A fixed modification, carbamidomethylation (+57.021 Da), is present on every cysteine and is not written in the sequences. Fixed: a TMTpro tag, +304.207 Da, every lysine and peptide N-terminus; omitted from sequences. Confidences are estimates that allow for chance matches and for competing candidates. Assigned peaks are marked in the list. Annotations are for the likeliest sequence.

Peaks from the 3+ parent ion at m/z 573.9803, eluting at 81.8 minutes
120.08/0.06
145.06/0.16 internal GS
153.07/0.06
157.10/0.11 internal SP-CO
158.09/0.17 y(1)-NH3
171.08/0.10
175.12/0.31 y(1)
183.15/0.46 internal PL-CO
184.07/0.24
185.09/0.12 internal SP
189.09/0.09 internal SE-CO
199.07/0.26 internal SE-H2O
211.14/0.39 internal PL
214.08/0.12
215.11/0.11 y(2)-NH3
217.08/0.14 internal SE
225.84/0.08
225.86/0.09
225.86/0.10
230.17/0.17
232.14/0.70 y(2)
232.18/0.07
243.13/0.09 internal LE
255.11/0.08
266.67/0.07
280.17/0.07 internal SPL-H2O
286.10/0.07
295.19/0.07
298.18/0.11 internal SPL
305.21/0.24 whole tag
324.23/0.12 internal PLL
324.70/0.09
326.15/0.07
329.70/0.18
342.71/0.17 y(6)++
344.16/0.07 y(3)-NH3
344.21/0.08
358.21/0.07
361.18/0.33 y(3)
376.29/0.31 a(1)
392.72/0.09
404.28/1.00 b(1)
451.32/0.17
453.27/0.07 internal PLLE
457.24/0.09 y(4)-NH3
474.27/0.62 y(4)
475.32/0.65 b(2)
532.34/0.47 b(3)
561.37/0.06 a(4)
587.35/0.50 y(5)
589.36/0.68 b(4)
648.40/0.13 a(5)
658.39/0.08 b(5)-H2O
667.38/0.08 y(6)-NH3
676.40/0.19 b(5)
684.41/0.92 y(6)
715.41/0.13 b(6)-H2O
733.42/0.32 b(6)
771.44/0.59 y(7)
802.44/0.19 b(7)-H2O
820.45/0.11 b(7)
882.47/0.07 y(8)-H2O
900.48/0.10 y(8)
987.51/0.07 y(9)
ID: VAGGSGSESPLLEGR - 0.99
Formula: C66[13C]7H123N19[15N]2O26
Monoisotopic mass: 1718.9124 Da
Precursor mass error: +3.9 ppm
Matched intensity: 85%
Measured neutral mass: 1718.919 Da

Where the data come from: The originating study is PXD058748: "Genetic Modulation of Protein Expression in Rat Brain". The sample was sourced from Rattus norvegicus. Sample details: material: whole brain. The digestion used trypsin. How were the spectra acquired? On Orbitrap Fusion, using HCD.